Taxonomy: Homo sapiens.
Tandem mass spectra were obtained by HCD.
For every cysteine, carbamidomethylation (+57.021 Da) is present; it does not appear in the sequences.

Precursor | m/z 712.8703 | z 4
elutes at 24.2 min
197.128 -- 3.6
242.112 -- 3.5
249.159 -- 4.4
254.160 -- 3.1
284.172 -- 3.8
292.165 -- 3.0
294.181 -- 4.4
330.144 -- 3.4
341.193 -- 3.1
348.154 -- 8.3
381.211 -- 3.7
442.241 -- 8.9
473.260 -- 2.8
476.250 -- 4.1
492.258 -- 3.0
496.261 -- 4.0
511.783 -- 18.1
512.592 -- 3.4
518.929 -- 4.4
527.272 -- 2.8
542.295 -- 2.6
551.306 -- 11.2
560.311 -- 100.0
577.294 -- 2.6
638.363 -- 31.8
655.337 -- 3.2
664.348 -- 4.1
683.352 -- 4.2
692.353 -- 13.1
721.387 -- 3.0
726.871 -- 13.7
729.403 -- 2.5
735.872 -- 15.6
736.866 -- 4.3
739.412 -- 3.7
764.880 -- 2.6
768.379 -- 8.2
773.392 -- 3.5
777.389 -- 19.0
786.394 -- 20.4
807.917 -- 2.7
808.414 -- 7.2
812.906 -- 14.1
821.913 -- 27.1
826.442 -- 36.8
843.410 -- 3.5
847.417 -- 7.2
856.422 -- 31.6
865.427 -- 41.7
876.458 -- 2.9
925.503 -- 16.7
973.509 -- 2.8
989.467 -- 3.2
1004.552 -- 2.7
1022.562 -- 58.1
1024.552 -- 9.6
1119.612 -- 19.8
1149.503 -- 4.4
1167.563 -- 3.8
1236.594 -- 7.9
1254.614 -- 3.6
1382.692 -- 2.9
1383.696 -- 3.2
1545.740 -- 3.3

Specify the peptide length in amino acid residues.
Residue count: 28.

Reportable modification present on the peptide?
Nope.

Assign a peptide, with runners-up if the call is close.
1. SPYKPRPPQSSTGSTASPPVSTPVTGHK (secure, 99%)

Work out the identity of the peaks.
internal PV: 197.13
internal PR: 254.16
y2: 284.17
internal YK: 292.17
internal PPV: 294.18
b3-H2O: 330.14
y3: 341.19
b3: 348.15
internal SPPV: 381.21
y4: 442.24
b4: 476.25
internal PVTGH: 492.26
y10++: 511.78
y11-H2O++: 551.31
y11++: 560.31
b17+++: 577.29
y6: 638.36
b12-NH3++: 655.34
b13-H2O++: 683.35
b13++: 692.35
b14-H2O++: 726.87
b6: 729.40
b14++: 735.87
y7: 739.41
b15-H2O++: 777.39
b15++: 786.39
b16-H2O++: 812.91
b16++: 821.91
y18-NH3++: 847.42
b17-H2O++: 856.42
b17++: 865.43
y9: 925.50
y10-H2O: 1004.55
y10: 1022.56
y11: 1119.61
b13: 1383.70